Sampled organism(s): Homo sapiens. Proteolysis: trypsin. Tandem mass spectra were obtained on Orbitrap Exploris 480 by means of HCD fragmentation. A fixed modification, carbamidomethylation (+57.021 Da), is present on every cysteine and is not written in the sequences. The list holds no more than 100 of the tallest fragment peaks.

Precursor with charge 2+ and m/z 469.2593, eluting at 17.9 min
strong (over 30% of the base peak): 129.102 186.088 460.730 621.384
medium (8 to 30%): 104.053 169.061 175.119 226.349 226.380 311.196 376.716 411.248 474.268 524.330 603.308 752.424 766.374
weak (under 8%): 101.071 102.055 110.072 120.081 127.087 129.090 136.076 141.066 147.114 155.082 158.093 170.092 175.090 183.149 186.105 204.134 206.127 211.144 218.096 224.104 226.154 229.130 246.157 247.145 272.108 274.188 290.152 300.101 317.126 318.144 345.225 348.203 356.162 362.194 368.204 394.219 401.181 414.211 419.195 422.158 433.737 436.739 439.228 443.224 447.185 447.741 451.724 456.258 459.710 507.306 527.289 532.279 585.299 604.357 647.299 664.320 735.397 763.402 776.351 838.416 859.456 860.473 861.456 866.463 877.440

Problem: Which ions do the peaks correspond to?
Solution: 175.12 -> y1 +R; 274.19 -> y2 +V; 411.25 -> y3 +H; 524.33 -> y4 +L; 621.38 -> y5 +P; 311.20 -> y5++; 752.42 -> y6 +M; 376.72 -> y6++; 866.46 -> y7 +N; 433.74 -> y7++; 186.09 -> b2 +AN; 317.13 -> b3 +M; 664.32 -> b6 +PLH; 394.22 -> y3-NH3; 507.31 -> y4-NH3; 604.36 -> y5-NH3; 735.40 -> y6-NH3; 368.20 -> y6-NH3++; 169.06 -> b2-NH3; 300.10 -> b3-NH3; 647.30 -> b6-NH3; 158.09 -> a2; 183.15 -> int PL-CO; 211.14 -> int PL; 348.20 -> int PLH; 104.05 -> imm. M; 110.07 -> imm. H

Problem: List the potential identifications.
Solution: ANMPLHVR
Conf.: 0.90
Other possibilities: n/a

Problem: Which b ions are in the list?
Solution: b2, b3 and b6.